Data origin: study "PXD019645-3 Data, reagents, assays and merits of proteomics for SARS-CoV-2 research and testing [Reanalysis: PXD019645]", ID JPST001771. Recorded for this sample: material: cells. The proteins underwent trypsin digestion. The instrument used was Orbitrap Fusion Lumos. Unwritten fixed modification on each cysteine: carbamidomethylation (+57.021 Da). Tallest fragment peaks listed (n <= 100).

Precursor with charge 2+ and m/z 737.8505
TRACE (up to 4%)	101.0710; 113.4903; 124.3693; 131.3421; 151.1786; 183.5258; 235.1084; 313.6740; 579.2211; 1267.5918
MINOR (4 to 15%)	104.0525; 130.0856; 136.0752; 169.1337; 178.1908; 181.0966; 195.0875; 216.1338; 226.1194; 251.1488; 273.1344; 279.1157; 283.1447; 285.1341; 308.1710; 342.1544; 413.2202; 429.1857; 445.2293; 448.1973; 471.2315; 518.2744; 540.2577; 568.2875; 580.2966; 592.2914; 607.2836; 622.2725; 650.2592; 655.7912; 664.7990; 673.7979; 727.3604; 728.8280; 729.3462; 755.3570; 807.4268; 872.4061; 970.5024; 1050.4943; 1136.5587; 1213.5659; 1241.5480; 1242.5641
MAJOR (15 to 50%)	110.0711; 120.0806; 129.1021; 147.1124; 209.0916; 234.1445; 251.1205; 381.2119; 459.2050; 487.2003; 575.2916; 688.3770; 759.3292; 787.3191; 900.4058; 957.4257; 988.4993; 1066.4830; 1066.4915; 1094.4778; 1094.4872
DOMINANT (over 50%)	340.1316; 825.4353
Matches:
1. (pyro)-QPMFYHLGHFSK | confident
Modified residues: cyclisation to pyroglutamate on the N-terminus; Calculated mass: 1473.6863 Da; Mass error: +0.1 ppm; Cleavages seen: 10 of 11; Residues whose order the peaks leave open: Q1-P2
Ions assigned: 340.1316 b3, 825.4353 y7, 234.1445 y2, 787.3191 b6, 120.0806 imm F, 1066.4915 a9, 575.2916 y5, 957.4257 b8, 688.3770 y6, 988.4993 y8, 459.2050 a4, 381.2119 y3, 900.4058 b7, 110.0711 imm H, 759.3292 a6, 129.1021 y1-H2O, 487.2003 b4, 1094.4872 b9, 251.1205 int(MF-CO), 147.1124 y1, 209.0916 b2, 308.1710 int(HLG), 181.0966 a2, 130.0856 y1-NH3, 104.0525 imm M, 518.2744 y4, 342.1544 int(GHF), 216.1338 y2-H2O, 413.2202 y7++, 807.4268 y7-H2O, 568.2875 y9++, 445.2293 int(HLGH), 1241.5480 b10, 136.0752 imm Y, 251.1488 int(HL), 650.2592 b5, 622.2725 a5, 195.0875 int(GH), 1213.5659 a10, 655.7912 b11-H2O++, 448.1973 int(FYH), 285.1341 int(HF), 664.7990 b11++, 279.1157 int(MF), 471.2315 int(YHLG), 429.1857 int(GHFS), 872.4061 a7, 235.1084 int(FS), 101.0710 imm Q